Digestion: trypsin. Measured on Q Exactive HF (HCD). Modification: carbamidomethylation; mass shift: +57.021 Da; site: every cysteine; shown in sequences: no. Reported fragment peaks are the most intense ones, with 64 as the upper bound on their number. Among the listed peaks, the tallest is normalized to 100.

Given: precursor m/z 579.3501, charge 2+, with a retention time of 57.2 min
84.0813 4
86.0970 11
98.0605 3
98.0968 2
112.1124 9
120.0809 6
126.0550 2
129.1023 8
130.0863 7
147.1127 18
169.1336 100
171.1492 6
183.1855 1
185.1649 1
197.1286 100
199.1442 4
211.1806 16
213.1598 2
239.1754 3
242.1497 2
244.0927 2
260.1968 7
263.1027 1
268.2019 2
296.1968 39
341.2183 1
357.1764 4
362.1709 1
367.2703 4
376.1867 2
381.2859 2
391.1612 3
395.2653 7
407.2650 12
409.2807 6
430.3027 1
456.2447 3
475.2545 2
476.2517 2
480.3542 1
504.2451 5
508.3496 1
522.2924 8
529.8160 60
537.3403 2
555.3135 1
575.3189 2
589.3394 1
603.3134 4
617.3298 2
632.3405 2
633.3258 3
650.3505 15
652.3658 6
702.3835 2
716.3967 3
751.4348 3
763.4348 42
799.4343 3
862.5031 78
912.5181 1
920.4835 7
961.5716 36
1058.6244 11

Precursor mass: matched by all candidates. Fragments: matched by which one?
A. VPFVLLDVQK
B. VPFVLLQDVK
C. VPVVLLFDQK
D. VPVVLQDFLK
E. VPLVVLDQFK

Answer: D
Matched b and y ions by option: 5 for A, 6 for B, 11 for C, 15 for D and 8 for E.

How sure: very strong
Fragment matches: y(1) at 147.1127; y(2) at 260.1968; y(3) at 407.2650; y(4) at 522.2924; y(5) at 650.3505; y(6) at 763.4348; y(7) at 862.5031; y(8) at 961.5716; y(9) at 1058.6244; y(9)++ at 529.8160; b(2) at 197.1286; b(3) at 296.1968; b(4) at 395.2653; b(5) at 508.3496; b(7) at 751.4348; y(1)-H2O at 129.1023; y(1)-NH3 at 130.0863; y(5)-H2O at 632.3405; y(5)-NH3 at 633.3258; a(2) at 169.1336; a(3) at 268.2019; a(4) at 367.2703; a(5) at 480.3542; int. VV-CO at 171.1492; int. VL-CO at 185.1649; int. VV at 199.1442; int. VL at 213.1598; int. LQ at 242.1497; int. QD at 244.0927; int. DF at 263.1027; int. VLQ at 341.2183; int. LQD at 357.1764; int. DFL at 376.1867; int. QDF at 391.1612; int. PVVL at 409.2807; int. VLQD at 456.2447; int. LQDF at 504.2451; int. PVVLQ at 537.3403; int. PVVLQD at 652.3658; immonium K-NH3 at 84.0813; immonium L/I at 86.0970; immonium F at 120.0809